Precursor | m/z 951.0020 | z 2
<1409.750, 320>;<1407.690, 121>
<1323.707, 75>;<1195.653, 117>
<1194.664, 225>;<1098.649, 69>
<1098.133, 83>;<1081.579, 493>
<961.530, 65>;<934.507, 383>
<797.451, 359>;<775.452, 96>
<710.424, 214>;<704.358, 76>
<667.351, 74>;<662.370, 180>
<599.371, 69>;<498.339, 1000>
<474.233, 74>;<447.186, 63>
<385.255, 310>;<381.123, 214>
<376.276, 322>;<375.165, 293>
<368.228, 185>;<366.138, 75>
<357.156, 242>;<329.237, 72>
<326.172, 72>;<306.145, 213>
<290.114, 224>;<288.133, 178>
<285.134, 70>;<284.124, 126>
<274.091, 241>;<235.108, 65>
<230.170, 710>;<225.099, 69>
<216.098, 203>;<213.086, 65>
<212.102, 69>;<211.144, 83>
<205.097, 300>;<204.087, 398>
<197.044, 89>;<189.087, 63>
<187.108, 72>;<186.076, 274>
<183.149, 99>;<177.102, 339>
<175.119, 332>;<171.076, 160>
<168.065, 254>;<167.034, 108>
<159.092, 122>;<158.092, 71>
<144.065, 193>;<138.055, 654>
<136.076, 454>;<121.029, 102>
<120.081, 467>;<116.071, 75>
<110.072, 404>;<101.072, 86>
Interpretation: GFTSVSQIFHSPDLPIR
Reliability: 99%
PTMs: none; Formula: C87H133N23O25; Share of listed intensity explained: 54%; Bond coverage: 11 of 16; Protein's organism: Canis lupus; Order taken from the database: G1-F2, S4-V5, S6-Q7, P12-D13, P15-I16
Peak annotations:
<1409.750, 320> <y12>;<1407.690, 121> <?>
<1323.707, 75> <?>;<1195.653, 117> <?>
<1194.664, 225> <y10>;<1098.649, 69> <?>
<1098.133, 83> <?>;<1081.579, 493> <y9>
<961.530, 65> <?>;<934.507, 383> <y8>
<797.451, 359> <y7>;<775.452, 96> <?>
<710.424, 214> <y6>;<704.358, 76> <?>
<667.351, 74> <?>;<662.370, 180> <?>
<599.371, 69> <?>;<498.339, 1000> <y4>
<474.233, 74> <b5-18>;<447.186, 63> <?>
<385.255, 310> <y3>;<381.123, 214> <?>
<376.276, 322> <?>;<375.165, 293> <b4-18>
<368.228, 185> <y3-17>;<366.138, 75> <?>
<357.156, 242> <?>;<329.237, 72> <?>
<326.172, 72> <internal-PDL>;<306.145, 213> <b3>
<290.114, 224> <?>;<288.133, 178> <b3-18>
<285.134, 70> <internal-FH>;<284.124, 126> <?>
<274.091, 241> <?>;<235.108, 65> <?>
<230.170, 710> <?>;<225.099, 69> <internal-HS>
<216.098, 203> <internal-SQ>;<213.086, 65> <internal-PD>
<212.102, 69> <?>;<211.144, 83> <internal-LP>
<205.097, 300> <b2>;<204.087, 398> <?>
<197.044, 89> <?>;<189.087, 63> <internal-TS>
<187.108, 72> <internal-SV>;<186.076, 274> <?>
<183.149, 99> <internal-LP-28>;<177.102, 339> <a2>
<175.119, 332> <y1>;<171.076, 160> <internal-TS-18>
<168.065, 254> <?>;<167.034, 108> <?>
<159.092, 122> <?>;<158.092, 71> <y1-17>
<144.065, 193> <?>;<138.055, 654> <?>
<136.076, 454> <?>;<121.029, 102> <?>
<120.081, 467> <F immonium>;<116.071, 75> <?>
<110.072, 404> <H immonium>;<101.072, 86> <Q immonium>

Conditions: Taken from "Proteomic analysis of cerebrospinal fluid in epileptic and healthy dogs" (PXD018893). Taxon: Canis lupus familiaris. Sample conditions: material: cerebrospinal fluid. The sample was digested using trypsin. Acquisition instrument: Q Exactive Plus.